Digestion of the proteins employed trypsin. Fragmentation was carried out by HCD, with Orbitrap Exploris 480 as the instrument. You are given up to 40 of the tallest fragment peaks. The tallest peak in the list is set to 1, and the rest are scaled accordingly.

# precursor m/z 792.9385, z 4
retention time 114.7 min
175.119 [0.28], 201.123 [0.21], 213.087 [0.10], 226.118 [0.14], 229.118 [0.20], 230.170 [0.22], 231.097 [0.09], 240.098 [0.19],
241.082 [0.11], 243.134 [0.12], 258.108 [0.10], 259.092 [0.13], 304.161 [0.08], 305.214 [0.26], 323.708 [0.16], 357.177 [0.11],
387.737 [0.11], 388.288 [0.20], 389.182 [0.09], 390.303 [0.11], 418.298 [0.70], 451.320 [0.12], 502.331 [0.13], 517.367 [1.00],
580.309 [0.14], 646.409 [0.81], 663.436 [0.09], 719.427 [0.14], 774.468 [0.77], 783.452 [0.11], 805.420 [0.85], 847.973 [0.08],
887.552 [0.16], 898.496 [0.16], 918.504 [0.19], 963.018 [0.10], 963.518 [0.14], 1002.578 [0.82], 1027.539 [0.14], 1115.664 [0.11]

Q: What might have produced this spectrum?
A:
#1 (+304.21)-LVEQLDIEETEQSK(+304.21)LPQYLER (firm, 99%)

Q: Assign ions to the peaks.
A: {"517.367": "b2+", "805.420": "y6+", "1002.578": "b6+", "646.409": "b3+", "774.468": "b4+", "418.298": "b1+", "175.119": "y1+", "305.214": "intact tag", "201.123": "internal-VE-CO", "229.118": "internal-VE", "240.098": "internal-EQ-H2O", "918.504": "y7+", "887.552": "b5+", "898.496": "y12++", "1027.539": "y14++", "719.427": "y9++", "226.118": "internal-PQ", "963.518": "y13++ 13C", "580.309": "y4+", "259.092": "internal-EE", "243.134": "internal-IE", "390.303": "a1+", "241.082": "internal-EE-H2O", "1115.664": "b7+", "357.177": "internal-VEQ", "783.452": "y10++", "258.108": "internal-EQ", "963.018": "y13++", "213.087": "internal-ET-H2O", "231.097": "internal-ET", "389.182": "internal-PQY", "847.973": "y11++", "304.161": "y2+"}

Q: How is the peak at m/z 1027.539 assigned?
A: At m/z 1027.539 the ion is y14++, which denotes the last 14 residues (EETEQSKLPQYLER), charge 2+.

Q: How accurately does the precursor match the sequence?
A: The error is +1.2 ppm, given a calculated m/z of 792.9376.

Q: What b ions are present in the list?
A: b1, b2, b3, b4, b5, b6 and b7.